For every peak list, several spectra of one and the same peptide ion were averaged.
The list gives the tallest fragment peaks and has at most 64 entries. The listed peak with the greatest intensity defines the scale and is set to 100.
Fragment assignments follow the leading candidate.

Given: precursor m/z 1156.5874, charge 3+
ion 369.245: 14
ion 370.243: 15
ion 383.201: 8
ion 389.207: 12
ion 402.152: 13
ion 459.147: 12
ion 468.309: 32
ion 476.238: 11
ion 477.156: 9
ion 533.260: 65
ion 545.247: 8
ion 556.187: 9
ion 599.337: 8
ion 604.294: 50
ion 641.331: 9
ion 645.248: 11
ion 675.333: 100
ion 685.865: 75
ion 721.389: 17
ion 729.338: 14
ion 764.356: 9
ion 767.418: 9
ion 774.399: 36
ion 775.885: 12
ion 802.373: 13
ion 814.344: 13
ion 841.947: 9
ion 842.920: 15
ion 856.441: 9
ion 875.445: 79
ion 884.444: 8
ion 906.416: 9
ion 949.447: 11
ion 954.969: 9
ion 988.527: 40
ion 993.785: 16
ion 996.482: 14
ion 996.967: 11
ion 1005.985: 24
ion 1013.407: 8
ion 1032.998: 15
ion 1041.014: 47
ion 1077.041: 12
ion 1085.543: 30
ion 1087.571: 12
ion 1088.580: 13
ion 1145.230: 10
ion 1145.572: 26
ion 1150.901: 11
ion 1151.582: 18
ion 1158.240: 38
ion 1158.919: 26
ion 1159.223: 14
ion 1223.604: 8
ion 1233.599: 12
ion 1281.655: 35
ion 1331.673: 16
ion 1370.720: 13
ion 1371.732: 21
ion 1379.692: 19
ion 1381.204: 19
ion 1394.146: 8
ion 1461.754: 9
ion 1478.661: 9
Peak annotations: y7 = 675.33, y9 = 875.45, y5 = 533.26, y6 = 604.29, y10 = 988.53, y8 = 774.40, b5 = 468.31, b4 = 369.25, b11-H2O = 996.48, y3 = 389.21, y4 = 476.24, parent-NH3^3 = 1150.90
Sequences that fit: {"GVLVVC(cam)AGGNSGPLPSTLSN(deam)EAPW(ox)VLTVAAGSVDR": "45%", "GVLVVC(cam)AGGN(deam)SGP(ox)LPSTLSNEAPWVLTVAAGSVDR": "40%", "something else": "15%"}

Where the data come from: The origin of the sample is Zea mays. Dissociation method: CID.